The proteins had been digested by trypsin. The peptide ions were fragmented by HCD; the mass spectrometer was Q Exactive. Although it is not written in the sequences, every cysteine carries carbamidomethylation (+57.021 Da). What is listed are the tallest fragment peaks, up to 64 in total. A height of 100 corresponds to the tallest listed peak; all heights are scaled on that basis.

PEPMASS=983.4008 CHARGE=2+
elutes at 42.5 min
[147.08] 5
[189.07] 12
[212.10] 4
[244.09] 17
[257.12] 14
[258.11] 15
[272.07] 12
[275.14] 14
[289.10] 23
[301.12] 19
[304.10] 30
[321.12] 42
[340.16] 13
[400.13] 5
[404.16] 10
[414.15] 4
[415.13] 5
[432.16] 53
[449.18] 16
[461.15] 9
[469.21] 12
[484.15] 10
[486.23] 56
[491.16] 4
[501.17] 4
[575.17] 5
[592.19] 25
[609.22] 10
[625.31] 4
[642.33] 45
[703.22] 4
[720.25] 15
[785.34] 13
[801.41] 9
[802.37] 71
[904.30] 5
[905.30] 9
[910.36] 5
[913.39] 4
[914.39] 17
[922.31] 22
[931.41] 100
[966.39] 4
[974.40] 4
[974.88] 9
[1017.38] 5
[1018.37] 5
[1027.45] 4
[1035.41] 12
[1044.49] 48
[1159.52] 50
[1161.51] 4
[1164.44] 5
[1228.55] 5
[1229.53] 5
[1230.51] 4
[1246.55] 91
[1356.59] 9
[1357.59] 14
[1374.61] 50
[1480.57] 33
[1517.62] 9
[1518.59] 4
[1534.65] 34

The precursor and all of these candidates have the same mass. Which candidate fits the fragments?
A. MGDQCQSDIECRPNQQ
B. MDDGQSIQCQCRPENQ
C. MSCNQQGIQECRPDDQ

A, which is MGDQCQSDIECRPNQQ. Matches among the b and y ions: 20 for A, 4 for B and 2 for C.

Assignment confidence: secure
Peak assignments: 147.08 y1 +Q; 275.14 y2 +Q; 486.23 y4 +PN; 642.33 y5 +R; 802.37 y6 +C; 931.41 y7 +E; 1044.49 y8 +I; 1159.52 y9 +D; 1246.55 y10 +S; 1374.61 y11 +Q; 1534.65 y12 +C; 189.07 b2 +MG; 304.10 b3 +D; 432.16 b4 +Q; 592.19 b5 +C; 720.25 b6 +Q; 922.31 b8 +SD; 1164.44 b10 +IE; 1480.57 b12 +CR; 910.36 b15^2 +PNQ; 257.12 y2-H2O; 258.11 y2-NH3; 469.21 y4-NH3; 625.31 y5-NH3; 785.34 y6-NH3; 913.39 y7-H2O; 914.39 y7-NH3; 1228.55 y10-H2O; 1229.53 y10-NH3; 1356.59 y11-H2O; 1357.59 y11-NH3; 1517.62 y12-NH3; 414.15 b4-H2O; 415.13 b4-NH3; 575.17 b5-NH3; 703.22 b6-NH3; 904.30 b8-H2O; 1017.38 b9-H2O; 1018.37 b9-NH3; 404.16 a4; 974.88 prec-NH3^2; 212.10 internal PN; 244.09 internal DQ; 289.10 internal QC; 301.12 internal GDQ; 340.16 internal PNQ; 461.15 internal GDQC; 491.16 internal CQSD